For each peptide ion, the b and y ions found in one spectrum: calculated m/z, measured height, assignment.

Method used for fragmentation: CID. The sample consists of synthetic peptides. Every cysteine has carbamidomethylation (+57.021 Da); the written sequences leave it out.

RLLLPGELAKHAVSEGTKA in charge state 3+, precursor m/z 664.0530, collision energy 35
218.150: 4.0 [y(2)]
253.134: 1.0 [y(5)++]
270.192: 2.0 [b(2)]
319.198: 2.0 [y(3)]
376.219: 11.0 [y(4)]
383.277: 4.0 [b(3)]
390.242: 3.0 [b(7)++]
446.784: 5.0 [b(8)++]
450.233: 40.0 [y(9)++]
482.303: 3.0 [b(9)++]
496.361: 28.0 [b(4)]
505.262: 9.0 [y(5)]
514.280: 5.0 [y(10)++]
546.350: 2.0 [b(10)++]
549.799: 9.0 [y(11)++]
592.294: 30.0 [y(6)]
593.413: 12.0 [b(5)]
606.341: 68.0 [y(12)++]
614.880: 8.0 [b(11)++]
650.435: 41.0 [b(6)]
670.862: 2.0 [y(13)++]
691.362: 21.0 [y(7)]
699.373: 1.0 [y(14)++]
699.933: 25.0 [b(13)++]
743.449: 17.0 [b(14)++]
747.899: 9.0 [y(15)++]
762.399: 34.0 [y(8)]
779.477: 47.0 [b(7)]
804.441: 12.0 [y(16)++]
807.970: 55.0 [b(15)++]
836.481: 26.0 [b(16)++]
860.983: 3.0 [y(17)++]
887.005: 100.0 [b(17)++]
892.561: 17.0 [b(8)]
899.458: 49.0 [y(9)]
917.525: 8.0 [y(18)++]
951.052: 5.0 [b(18)++]
963.599: 41.0 [b(9)]
1027.553: 7.0 [y(10)]
1091.693: 34.0 [b(10)]
1098.590: 3.0 [y(11)]

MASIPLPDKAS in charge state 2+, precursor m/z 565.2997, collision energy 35
203.085: 4.0 [b(2)]
290.117: 6.0 [b(3)]
364.203: 4.0 [y(7)++]
403.201: 13.0 [b(4)]
420.209: 1.0 [y(4)]
477.260: 1.0 [b(9)++]
499.779: 4.0 [y(10)++]
500.254: 2.0 [b(5)]
512.778: 22.0 [b(10)++]
517.262: 15.0 [y(5)]
613.338: 6.0 [b(6)]
630.346: 1.0 [y(6)]
710.391: 4.0 [b(7)]
727.398: 100.0 [y(7)]
840.483: 2.0 [y(8)]
927.515: 6.0 [y(9)]
953.512: 2.0 [b(9)]
1024.550: 2.0 [b(10)]

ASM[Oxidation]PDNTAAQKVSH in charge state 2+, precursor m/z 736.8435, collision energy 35
243.109: 12.5 [y(2)]
306.112: 6.2 [b(3)]
342.177: 9.4 [y(3)]
470.272: 15.6 [y(4)]
518.192: 6.2 [b(5)]
584.291: 78.1 [y(11)++]
598.331: 12.5 [y(5)]
615.793: 6.2 [b(12)++]
632.234: 6.2 [b(6)]
657.809: 59.4 [y(12)++]
659.309: 6.2 [b(13)++]
669.368: 34.4 [y(6)]
701.325: 12.5 [y(13)++]
841.453: 15.6 [y(8)]
875.356: 3.1 [b(9)]
955.496: 28.1 [y(9)]
1003.415: 6.2 [b(10)]
1131.510: 6.2 [b(11)]
1167.575: 100.0 [y(11)]
1230.578: 34.4 [b(12)]
1317.610: 31.2 [b(13)]

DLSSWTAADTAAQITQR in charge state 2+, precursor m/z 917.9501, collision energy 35
303.178: 10.0 [y(2)]
404.225: 66.0 [y(3)]
517.309: 68.0 [y(4)]
589.262: 5.0 [b(5)]
645.368: 71.0 [y(5)]
690.309: 12.0 [b(6)]
716.405: 100.0 [y(6)]
760.379: 2.0 [y(14)++]
761.346: 16.0 [b(7)]
787.442: 43.0 [y(7)]
803.895: 12.0 [y(15)++]
832.384: 25.0 [b(8)]
860.437: 4.0 [y(16)++]
888.490: 42.0 [y(8)]
947.411: 13.0 [b(9)]
1003.517: 73.0 [y(9)]
1048.458: 22.0 [b(10)]
1074.554: 72.0 [y(10)]
1119.495: 30.0 [b(11)]
1145.591: 49.0 [y(11)]
1190.532: 37.0 [b(12)]
1246.639: 51.0 [y(12)]
1318.591: 38.0 [b(13)]
1431.675: 59.0 [b(14)]
1432.718: 33.0 [y(13)]
1519.750: 3.0 [y(14)]
1532.723: 21.0 [b(15)]
1606.782: 1.0 [y(15)]
1660.781: 9.0 [b(16)]

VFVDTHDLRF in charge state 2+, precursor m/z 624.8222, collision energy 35
247.144: 23.1 [b(2)]
322.187: 7.7 [y(2)]
344.182: 4.4 [y(5)++]
346.213: 5.5 [b(3)]
394.706: 15.4 [y(6)++]
407.690: 4.4 [b(7)++]
435.271: 81.3 [y(3)]
452.220: 14.3 [y(7)++]
461.239: 6.6 [b(4)]
464.232: 2.2 [b(8)++]
501.754: 86.8 [y(8)++]
542.283: 100.0 [b(9)++]
550.298: 27.5 [y(4)]
562.287: 9.9 [b(5)]
575.288: 31.9 [y(9)++]
687.357: 23.1 [y(5)]
699.346: 5.5 [b(6)]
788.405: 28.6 [y(6)]
814.373: 51.7 [b(7)]
903.432: 38.5 [y(7)]
927.457: 4.4 [b(8)]
1002.500: 37.4 [y(8)]
1083.558: 9.9 [b(9)]

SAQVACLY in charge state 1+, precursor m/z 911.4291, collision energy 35
386.203: 3.0 [b(4)]
455.196: 6.0 [y(3)]
457.241: 10.0 [b(5)]
526.233: 5.0 [y(4)]
617.271: 23.0 [b(6)]
625.301: 5.0 [y(5)]
730.355: 100.0 [b(7)]
753.360: 7.0 [y(6)]

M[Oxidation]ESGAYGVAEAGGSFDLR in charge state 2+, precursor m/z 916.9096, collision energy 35
277.085: 1.0 [b(2)]
288.203: 10.0 [y(2)]
364.117: 2.0 [b(3)]
403.230: 6.0 [y(3)]
421.139: 3.0 [b(4)]
492.176: 8.0 [b(5)]
511.749: 2.0 [y(10)++]
550.298: 8.0 [y(4)]
561.283: 2.0 [y(11)++]
589.794: 3.0 [y(12)++]
637.330: 18.0 [y(5)]
655.239: 19.0 [b(6)]
671.325: 5.0 [y(13)++]
694.352: 19.0 [y(6)]
706.844: 4.0 [y(14)++]
712.261: 7.0 [b(7)]
735.355: 6.0 [y(15)++]
751.373: 53.0 [y(7)]
778.871: 6.0 [y(16)++]
811.329: 33.0 [b(8)]
822.410: 52.0 [y(8)]
843.392: 15.0 [y(17)++]
882.366: 23.0 [b(9)]
951.453: 37.0 [y(9)]
1011.409: 20.0 [b(10)]
1022.490: 100.0 [y(10)]
1082.446: 24.0 [b(11)]
1121.559: 16.0 [y(11)]
1139.467: 13.0 [b(12)]
1178.580: 77.0 [y(12)]
1196.489: 7.0 [b(13)]
1283.521: 5.0 [b(14)]
1341.643: 41.0 [y(13)]
1412.680: 7.0 [y(14)]
1430.589: 5.0 [b(15)]
1469.702: 11.0 [y(15)]
1545.616: 10.0 [b(16)]
1556.734: 8.0 [y(16)]
1658.700: 6.0 [b(17)]

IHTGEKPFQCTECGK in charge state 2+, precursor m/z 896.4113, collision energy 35
251.150: 2.0 [b(2)]
352.198: 6.0 [b(3)]
364.165: 9.0 [y(3)]
493.208: 3.0 [y(4)]
519.772: 8.0 [b(9)++]
538.262: 13.0 [b(5)]
594.255: 7.0 [y(5)]
627.784: 3.0 [y(10)++]
666.357: 21.0 [b(6)]
692.305: 1.0 [y(11)++]
714.832: 4.0 [b(12)++]
720.816: 4.0 [y(12)++]
754.286: 12.0 [y(6)]
763.410: 3.0 [b(7)]
771.340: 60.0 [y(13)++]
794.848: 8.0 [b(13)++]
823.359: 7.0 [b(14)++]
839.869: 29.0 [y(14)++]
882.344: 4.0 [y(7)]
910.478: 4.0 [b(8)]
1029.413: 3.0 [y(8)]
1038.537: 9.0 [b(9)]
1126.466: 100.0 [y(9)]
1198.567: 6.0 [b(10)]
1254.561: 19.0 [y(10)]
1299.615: 4.0 [b(11)]
1383.603: 4.0 [y(11)]
1428.658: 16.0 [b(12)]
1440.625: 21.0 [y(12)]
1541.672: 28.0 [y(13)]
1588.688: 4.0 [b(13)]

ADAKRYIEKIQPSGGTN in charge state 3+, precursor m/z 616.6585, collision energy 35
234.108: 2.0 [y(2)]
409.730: 2.0 [b(7)++]
474.251: 3.0 [b(8)++]
515.762: 11.0 [y(10)++]
532.236: 19.0 [y(6)]
538.298: 5.0 [b(9)++]
594.840: 9.0 [b(10)++]
658.870: 40.0 [b(11)++]
707.396: 4.0 [b(12)++]
731.886: 2.0 [y(13)++]
750.912: 19.0 [b(13)++]
779.423: 15.0 [b(14)++]
795.934: 3.0 [y(14)++]
807.934: 24.0 [b(15)++]
818.452: 2.0 [b(7)]
831.452: 3.0 [y(15)++]
858.457: 100.0 [b(16)++]
901.474: 1.0 [y(9)]
947.495: 3.0 [b(8)]

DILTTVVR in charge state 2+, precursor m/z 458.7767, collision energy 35
175.119: 14.0 [y(1)]
229.118: 46.0 [b(2)]
274.187: 10.0 [y(2)]
288.179: 3.0 [y(5)++]
342.202: 25.0 [b(3)]
344.721: 9.0 [y(6)++]
373.256: 11.0 [y(3)]
401.263: 5.0 [y(7)++]
443.250: 22.0 [b(4)]
474.303: 23.0 [y(4)]
544.298: 5.0 [b(5)]
575.351: 53.0 [y(5)]
643.366: 4.0 [b(6)]
688.435: 100.0 [y(6)]
742.435: 6.0 [b(7)]

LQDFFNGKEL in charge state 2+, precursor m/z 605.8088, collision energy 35
242.150: 37.0 [b(2)]
261.145: 6.2 [y(2)]
280.656: 1.2 [y(5)++]
357.177: 23.5 [b(3)]
389.239: 4.9 [y(3)]
427.724: 1.2 [y(7)++]
446.261: 30.9 [y(4)]
475.740: 11.1 [b(8)++]
485.237: 1.2 [y(8)++]
504.245: 11.1 [b(4)]
540.261: 100.0 [b(9)++]
549.267: 40.7 [y(9)++]
560.304: 44.4 [y(5)]
651.314: 11.1 [b(5)]
707.372: 28.4 [y(6)]
765.357: 16.1 [b(6)]
822.378: 6.2 [b(7)]
854.441: 25.9 [y(7)]
950.473: 24.7 [b(8)]
969.468: 97.5 [y(8)]
1079.516: 12.3 [b(9)]
1097.526: 6.2 [y(9)]

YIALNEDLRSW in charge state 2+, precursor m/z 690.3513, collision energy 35
205.097: 3.0 [y(1)]
277.155: 25.0 [b(2)]
292.129: 21.0 [y(2)]
348.192: 29.0 [b(3)]
448.230: 39.0 [y(3)]
460.217: 3.0 [y(7)++]
461.276: 11.0 [b(4)]
516.759: 2.0 [y(8)++]
544.790: 7.0 [b(9)++]
552.278: 21.0 [y(9)++]
561.314: 20.0 [y(4)]
575.319: 9.0 [b(5)]
588.306: 17.0 [b(10)++]
608.820: 4.0 [y(10)++]
676.341: 19.0 [y(5)]
704.361: 4.0 [b(6)]
805.384: 31.0 [y(6)]
819.388: 13.0 [b(7)]
919.427: 82.0 [y(7)]
932.472: 14.0 [b(8)]
1032.511: 36.0 [y(8)]
1088.573: 45.0 [b(9)]
1103.548: 100.0 [y(9)]
1175.605: 22.0 [b(10)]